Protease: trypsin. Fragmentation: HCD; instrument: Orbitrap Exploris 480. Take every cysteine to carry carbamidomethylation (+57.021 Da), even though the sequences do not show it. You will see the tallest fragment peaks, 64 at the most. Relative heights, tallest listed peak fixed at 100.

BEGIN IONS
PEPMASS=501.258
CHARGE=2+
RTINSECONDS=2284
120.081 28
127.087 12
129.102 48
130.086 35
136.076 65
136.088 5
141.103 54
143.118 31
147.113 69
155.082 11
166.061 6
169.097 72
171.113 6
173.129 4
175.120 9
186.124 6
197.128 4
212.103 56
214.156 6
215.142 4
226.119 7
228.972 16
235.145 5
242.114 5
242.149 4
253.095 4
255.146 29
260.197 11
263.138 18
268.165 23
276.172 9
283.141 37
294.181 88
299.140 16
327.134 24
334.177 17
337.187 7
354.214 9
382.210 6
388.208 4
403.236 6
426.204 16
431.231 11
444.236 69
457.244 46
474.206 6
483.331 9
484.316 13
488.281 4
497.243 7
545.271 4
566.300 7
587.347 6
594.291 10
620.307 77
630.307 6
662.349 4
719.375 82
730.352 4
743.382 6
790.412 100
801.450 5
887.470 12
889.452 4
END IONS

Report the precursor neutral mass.
With 1.00728 as the proton mass, (m/z − 1.00728) × 2 = 1000.501 Da.

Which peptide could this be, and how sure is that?
GGPAVYYFK [almost certain, 99%]

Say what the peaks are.
147.113 y_1, 294.181 y_2, 457.244 y_3, 620.307 y_4, 719.375 y_5, 790.412 y_6, 887.470 y_7, 444.236 y_7 2+, 212.103 b_3, 283.141 b_4, 382.210 b_5, 545.271 b_6, 129.102 y_1-H2O, 130.086 y_1-NH3, 276.172 y_2-H2O, 255.146 a_4, 354.214 a_5, 127.087 internal GP-CO, 141.103 internal PA-CO, 143.118 internal AV-CO, 155.082 internal GP, 169.097 internal PA, 171.113 internal AV, 226.119 internal GPA, 235.145 internal VY-CO, 263.138 internal VY, 268.165 internal PAV, 299.140 internal YY-CO, 327.134 internal YY, 334.177 internal AVY, 426.204 internal VYY, 431.231 internal PAVY, 594.291 internal PAVYY, 120.081 imm F, 136.076 imm Y

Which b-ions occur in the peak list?
b3, b4, b5 and b6.

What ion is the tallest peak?
m/z: 790.412 | Ion: y_6 | Description: the last 6 residues (AVYYFK), charge 1+